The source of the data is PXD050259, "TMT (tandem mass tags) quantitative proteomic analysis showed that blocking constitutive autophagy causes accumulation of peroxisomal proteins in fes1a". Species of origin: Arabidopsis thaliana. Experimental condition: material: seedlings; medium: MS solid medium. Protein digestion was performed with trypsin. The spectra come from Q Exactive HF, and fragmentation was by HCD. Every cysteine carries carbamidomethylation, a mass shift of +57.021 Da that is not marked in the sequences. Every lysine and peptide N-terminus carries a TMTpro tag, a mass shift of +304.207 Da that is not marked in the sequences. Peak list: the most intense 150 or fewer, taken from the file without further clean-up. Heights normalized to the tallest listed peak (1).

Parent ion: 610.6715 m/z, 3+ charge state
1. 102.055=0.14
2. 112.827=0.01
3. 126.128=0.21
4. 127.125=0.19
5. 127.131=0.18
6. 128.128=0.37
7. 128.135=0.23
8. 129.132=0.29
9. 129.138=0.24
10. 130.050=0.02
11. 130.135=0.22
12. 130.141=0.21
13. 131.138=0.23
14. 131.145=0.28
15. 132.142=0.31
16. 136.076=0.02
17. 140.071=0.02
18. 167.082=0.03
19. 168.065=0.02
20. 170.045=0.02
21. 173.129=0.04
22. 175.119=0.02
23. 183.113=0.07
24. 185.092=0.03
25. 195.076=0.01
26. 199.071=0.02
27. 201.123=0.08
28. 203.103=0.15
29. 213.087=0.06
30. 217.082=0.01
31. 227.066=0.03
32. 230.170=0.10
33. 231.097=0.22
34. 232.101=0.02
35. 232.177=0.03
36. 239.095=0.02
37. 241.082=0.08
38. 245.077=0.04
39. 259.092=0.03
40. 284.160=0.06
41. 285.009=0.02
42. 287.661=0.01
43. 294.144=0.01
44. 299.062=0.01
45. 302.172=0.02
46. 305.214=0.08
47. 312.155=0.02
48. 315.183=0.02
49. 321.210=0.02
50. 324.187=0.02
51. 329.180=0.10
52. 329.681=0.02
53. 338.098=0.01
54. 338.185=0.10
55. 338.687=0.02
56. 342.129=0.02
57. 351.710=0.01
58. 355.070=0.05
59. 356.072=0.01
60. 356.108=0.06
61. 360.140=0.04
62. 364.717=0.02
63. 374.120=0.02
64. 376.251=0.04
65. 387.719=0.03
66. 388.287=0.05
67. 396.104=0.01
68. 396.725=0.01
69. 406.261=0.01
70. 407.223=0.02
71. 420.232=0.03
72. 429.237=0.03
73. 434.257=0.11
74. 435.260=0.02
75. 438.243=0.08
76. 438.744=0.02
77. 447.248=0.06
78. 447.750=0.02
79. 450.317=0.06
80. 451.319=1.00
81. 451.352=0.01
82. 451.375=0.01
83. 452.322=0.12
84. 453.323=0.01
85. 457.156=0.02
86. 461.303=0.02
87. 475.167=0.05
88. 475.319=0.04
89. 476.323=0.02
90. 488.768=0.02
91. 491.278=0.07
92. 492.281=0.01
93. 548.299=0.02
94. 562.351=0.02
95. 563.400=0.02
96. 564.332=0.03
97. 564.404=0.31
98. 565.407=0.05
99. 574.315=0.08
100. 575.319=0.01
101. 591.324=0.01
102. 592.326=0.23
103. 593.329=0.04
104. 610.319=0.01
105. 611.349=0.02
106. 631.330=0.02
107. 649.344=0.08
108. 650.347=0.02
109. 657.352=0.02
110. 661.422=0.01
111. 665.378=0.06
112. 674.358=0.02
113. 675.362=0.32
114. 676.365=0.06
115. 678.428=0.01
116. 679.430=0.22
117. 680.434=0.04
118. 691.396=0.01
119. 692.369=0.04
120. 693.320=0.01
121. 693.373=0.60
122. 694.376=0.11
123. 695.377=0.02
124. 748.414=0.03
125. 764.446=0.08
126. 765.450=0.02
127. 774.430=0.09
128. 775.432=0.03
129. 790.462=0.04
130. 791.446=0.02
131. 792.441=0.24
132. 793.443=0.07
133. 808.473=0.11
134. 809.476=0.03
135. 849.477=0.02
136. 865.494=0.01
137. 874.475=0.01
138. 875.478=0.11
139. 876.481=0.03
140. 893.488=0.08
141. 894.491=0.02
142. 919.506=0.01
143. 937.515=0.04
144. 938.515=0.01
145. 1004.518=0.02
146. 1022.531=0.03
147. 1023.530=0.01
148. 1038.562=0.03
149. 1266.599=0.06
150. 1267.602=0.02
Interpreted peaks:
451.319	y(1)
564.404	y(2)
679.430	y(3)
808.473	y(4)
937.515	y(5)
1038.562	y(6)
447.248	y(9)+++
434.257	b(1)
491.278	b(2)
592.326	b(3)
693.373	b(4)
792.441	b(5)
893.488	b(6)
1022.531	b(7)
1266.599	b(9)
661.422	y(3)-H2O
790.462	y(4)-H2O
791.446	y(4)-NH3
919.506	y(5)-H2O
574.315	b(3)-H2O
675.362	b(4)-H2O
774.430	b(5)-H2O
875.478	b(6)-H2O
1004.518	b(7)-H2O
406.261	a(1)
564.332	a(3)
665.378	a(4)
764.446	a(5)
865.494	a(6)
173.129	TV-CO internal
183.113	TV-H2O internal
185.092	TT-H2O internal
201.123	TV internal
203.103	TT internal
213.087	TE-H2O internal
217.082	ED-CO internal
227.066	ED-H2O internal
231.097	TE internal
241.082	EE-H2O internal
245.077	ED internal
259.092	EE internal
284.160	TTV-H2O internal
302.172	TTV internal
342.129	TEE-H2O internal
356.108	EED-H2O internal
360.140	TEE internal
374.120	EED internal
475.167	TEED internal
102.055	imm. E
305.214	cleaved tag
126.128	reporter
127.125	reporter
127.131	reporter
128.128	reporter
128.135	reporter
129.132	reporter
129.138	reporter
130.135	reporter
130.141	reporter
131.138	reporter
131.145	reporter
132.142	reporter
232.101	TE internal isotope
435.260	b(1) isotope
452.322	y(1) isotope
453.323	y(1) 2nd isotope
492.281	b(2) isotope
565.407	y(2) isotope
575.319	b(3)-H2O isotope
593.329	b(3) isotope
676.365	b(4)-H2O isotope
680.434	y(3) isotope
694.376	b(4) isotope
695.377	b(4) 2nd isotope
765.450	a(5) isotope
775.432	b(5)-H2O isotope
793.443	b(5) isotope
809.476	y(4) isotope
876.481	b(6)-H2O isotope
894.491	b(6) isotope
938.515	y(5) isotope
1023.530	b(7) isotope
1267.602	b(9) isotope
Best candidate: EGTTVTEEDIK - very high, 99%
PTMs: only the fixed ones | Monoisotopic mass: 1828.9915 Da | Error: +0.6 ppm | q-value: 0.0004 | Order taken from the database: none